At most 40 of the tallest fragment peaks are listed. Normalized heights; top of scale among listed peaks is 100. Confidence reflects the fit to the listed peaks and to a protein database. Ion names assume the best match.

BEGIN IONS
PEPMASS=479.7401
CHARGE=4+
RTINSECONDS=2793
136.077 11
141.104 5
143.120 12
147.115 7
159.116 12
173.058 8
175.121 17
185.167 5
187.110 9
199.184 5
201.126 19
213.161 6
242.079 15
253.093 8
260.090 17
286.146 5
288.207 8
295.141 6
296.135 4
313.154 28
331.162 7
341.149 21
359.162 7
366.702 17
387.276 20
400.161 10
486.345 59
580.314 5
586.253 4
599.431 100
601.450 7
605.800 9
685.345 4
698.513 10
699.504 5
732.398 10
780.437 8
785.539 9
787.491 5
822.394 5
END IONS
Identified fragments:
- 175.12: y1
- 580.31: y4
- 780.44: y6
- 253.09: b2
- 400.16: b3
- 586.25: b4
- 286.15: y2-H2O
- 136.08: imm. Y
Likeliest peptide: DHFWLNEGHTVYLER
Confidence: more likely than not

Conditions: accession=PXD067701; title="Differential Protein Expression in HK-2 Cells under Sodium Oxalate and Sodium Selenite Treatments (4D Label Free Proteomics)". The sample analysed here came from Homo sapiens. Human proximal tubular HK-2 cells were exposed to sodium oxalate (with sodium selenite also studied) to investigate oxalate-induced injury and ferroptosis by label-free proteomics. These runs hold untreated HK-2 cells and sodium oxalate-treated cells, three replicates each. Proteins were cut into peptides with trypsin. MS/MS on Q Exactive, fragmentation by HCD.